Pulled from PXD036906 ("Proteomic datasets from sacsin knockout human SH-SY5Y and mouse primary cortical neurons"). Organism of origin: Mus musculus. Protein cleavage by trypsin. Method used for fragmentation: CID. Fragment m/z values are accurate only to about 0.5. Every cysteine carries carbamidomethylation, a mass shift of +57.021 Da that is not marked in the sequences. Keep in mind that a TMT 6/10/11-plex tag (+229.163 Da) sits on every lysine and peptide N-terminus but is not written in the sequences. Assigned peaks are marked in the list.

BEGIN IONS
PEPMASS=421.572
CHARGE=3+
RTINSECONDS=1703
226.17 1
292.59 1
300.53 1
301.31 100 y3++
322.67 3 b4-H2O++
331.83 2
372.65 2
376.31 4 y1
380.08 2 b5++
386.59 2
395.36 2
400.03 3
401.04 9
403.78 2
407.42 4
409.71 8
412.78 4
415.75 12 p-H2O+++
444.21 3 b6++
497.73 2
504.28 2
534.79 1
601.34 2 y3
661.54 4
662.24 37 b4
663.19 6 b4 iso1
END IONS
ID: SDTEPQK (highly likely, 95%)
Calculated mass: 1261.6920 Da | Share of listed intensity explained: 78% | Protein match: EH domain-binding protein 1 (Ehbp1, Q69ZW3) | Organism: Mus musculus | Precursor neutral mass: 1261.694 Da | Residues the ladder does not order: S1-E4